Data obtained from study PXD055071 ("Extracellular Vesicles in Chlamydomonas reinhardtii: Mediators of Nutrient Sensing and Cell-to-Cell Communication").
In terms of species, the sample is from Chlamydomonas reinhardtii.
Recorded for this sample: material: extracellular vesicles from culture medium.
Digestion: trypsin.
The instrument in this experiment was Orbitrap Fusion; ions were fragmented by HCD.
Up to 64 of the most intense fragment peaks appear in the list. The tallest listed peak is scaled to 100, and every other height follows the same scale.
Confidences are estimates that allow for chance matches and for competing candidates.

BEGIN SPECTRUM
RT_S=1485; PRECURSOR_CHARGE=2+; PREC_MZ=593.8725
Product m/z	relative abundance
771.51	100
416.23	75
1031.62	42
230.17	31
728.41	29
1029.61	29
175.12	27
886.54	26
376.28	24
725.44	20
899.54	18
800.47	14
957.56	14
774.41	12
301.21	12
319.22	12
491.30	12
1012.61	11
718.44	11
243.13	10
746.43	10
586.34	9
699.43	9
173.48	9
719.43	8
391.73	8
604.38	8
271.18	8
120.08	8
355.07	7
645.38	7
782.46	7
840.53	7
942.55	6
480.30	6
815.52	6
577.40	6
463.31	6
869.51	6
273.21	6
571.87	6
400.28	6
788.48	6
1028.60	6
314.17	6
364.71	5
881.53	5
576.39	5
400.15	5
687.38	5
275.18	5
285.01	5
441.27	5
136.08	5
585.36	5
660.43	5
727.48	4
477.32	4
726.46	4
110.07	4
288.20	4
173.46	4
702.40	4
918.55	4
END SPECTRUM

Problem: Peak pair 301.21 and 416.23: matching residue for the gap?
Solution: gap=115.02; residue=asparagine (N) with deamidation; residue mass=115.03

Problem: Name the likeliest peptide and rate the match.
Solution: (+229.16)-AN(+0.98)GIITVLR
Confidence: firm
Other possibilities: none found

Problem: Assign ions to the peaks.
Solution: y1 at 175.12, tag ion at 230.17, y2-NH3 at 271.18, a1 at 273.21, y2 at 288.20, b1 at 301.21, b2 at 416.23, precursor-NH3^2+ at 585.36, b4 at 586.34, b5 at 699.43, y7 at 771.51, b6-H2O at 782.46, b6 at 800.47, y8-NH3 at 869.51, b7-H2O at 881.53, y8 at 886.54, b7 at 899.54

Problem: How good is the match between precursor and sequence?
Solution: The deviation from the calculated m/z of 593.8715 is +1.7 ppm.

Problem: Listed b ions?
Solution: b1, b2, b4, b5, b6 and b7.